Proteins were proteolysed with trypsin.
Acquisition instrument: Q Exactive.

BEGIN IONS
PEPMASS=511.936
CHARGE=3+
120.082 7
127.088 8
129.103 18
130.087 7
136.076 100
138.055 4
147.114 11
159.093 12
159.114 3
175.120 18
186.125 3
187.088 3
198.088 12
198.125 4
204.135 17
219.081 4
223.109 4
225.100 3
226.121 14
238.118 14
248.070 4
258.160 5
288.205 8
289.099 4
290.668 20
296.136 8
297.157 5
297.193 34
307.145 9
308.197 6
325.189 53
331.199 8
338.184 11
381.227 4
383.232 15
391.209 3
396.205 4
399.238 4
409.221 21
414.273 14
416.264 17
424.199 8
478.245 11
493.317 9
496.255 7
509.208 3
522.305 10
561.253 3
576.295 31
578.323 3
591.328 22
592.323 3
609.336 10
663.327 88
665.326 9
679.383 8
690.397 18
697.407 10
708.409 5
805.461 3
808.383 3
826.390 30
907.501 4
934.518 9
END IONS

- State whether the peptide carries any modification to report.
  Yes, this peptide has carbamidomethylation on C10.

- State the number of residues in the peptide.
  13 residues.

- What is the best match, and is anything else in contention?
  #1 ISHALSVYSC(cam)QIR (confidence 0.99)

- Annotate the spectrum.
  y1 +R	175.120
y2 +I	288.205
y3 +Q	416.264
y4 +C(cam)	576.295
y5 +S	663.327
y6 +Y	826.390
b3 +ISH	338.184
b4 +A	409.221
b5 +L	522.305
b6 +S	609.336
b7 +V	708.409
y3-NH3	399.238
y6-H2O	808.383
b4-H2O	391.209
b6-H2O	591.328
b7-H2O	690.397
a4	381.227
int(SH)	225.100
int(SC(cam))	248.070
int(C(cam)Q)	289.099
int(SHA)	296.136
imm. Y	136.076

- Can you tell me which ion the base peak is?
  The peak at m/z 136.076 is assigned to imm. Y, which represents the immonium ion of tyrosine.